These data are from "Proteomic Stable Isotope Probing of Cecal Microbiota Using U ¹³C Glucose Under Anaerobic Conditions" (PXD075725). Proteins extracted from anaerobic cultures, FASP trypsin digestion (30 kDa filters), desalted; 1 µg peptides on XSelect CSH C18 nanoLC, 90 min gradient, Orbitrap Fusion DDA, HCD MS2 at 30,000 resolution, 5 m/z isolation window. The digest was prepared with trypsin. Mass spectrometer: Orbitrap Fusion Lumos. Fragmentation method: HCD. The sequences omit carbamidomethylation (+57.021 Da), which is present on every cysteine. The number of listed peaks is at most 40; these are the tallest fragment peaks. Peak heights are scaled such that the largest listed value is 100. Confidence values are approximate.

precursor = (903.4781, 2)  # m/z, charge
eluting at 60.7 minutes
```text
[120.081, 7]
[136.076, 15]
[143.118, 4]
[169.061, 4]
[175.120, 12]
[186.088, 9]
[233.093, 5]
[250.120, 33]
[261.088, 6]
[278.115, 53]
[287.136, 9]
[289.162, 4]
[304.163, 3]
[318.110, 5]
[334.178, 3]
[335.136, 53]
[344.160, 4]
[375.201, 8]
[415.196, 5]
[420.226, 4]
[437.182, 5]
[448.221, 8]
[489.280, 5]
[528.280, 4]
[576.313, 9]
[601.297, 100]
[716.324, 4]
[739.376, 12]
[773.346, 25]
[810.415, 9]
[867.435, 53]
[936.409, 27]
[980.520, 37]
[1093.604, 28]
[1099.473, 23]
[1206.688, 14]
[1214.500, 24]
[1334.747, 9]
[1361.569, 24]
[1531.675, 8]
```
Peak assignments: 175.120: y1, 289.162: y2, 489.280: y4, 576.313: y5, 739.376: y6, 810.415: y7, 867.435: y8, 980.520: y9, 1093.604: y10, 1206.688: y11, 1334.747: y12, 186.088: b2, 287.136: b3, 344.160: b4, 169.061: b2-NH3, 415.196: int(QTGQ), 136.076: Imm-Y
What it could be:
1) GQTGQQLLLGAYSSLNR - 99%
Precursor error: -0.8 ppm
Bonds covered: 14 of 16
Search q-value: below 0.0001